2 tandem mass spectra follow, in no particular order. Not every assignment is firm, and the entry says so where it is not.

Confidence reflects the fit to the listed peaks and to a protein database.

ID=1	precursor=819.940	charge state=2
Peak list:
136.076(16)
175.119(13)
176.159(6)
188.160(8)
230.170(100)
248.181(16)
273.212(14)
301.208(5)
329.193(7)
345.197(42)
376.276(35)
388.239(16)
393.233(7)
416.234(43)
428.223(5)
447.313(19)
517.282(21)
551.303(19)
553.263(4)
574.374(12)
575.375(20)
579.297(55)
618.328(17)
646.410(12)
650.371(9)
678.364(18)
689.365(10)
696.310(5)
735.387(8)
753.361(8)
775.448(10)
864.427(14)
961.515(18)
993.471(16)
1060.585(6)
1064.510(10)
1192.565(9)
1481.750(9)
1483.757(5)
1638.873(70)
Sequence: [TMT6plex]-DAYVGEEAQAK[TMT6plex]
Assignment confidence: 99%
Molecular formula: C66[13C]8H117N15[15N]2O24
Monoisotopic mass: 1637.8666 Da
Peak identities:
136.076,imm. Y
230.170,intact tag
345.197,b1
376.276,y1
388.239,a2
416.234,b2
447.313,y2
551.303,a3
575.375,y3
579.297,b3
646.410,y4
650.371,a4
678.364,b4
735.387,b5
775.448,y5
864.427,b6
961.515,y7
993.471,b7
1060.585,y8
1064.510,b8
1192.565,b9
1638.873,prec

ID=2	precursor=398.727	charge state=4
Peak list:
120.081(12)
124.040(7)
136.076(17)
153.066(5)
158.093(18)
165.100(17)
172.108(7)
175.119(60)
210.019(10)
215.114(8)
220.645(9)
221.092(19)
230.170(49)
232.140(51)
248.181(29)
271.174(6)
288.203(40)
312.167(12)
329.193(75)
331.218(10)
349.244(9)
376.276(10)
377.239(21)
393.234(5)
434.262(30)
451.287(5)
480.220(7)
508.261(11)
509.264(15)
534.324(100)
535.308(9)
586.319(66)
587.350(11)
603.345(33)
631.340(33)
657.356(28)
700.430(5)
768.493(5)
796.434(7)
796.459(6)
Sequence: no reliable match

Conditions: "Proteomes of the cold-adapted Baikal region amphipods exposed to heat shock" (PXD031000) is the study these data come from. Sample details: organism: Eulimnogammarus cyaneus; material: whole body; mixed conditions: heat shock (24.6 °C, 24 h), control 6 °C before and after exposition, pooled reference. Proteins were cut into peptides with trypsin. Which instrument? Q Exactive. Fragments with a clear isotope pattern were recalculated as singly charged ions.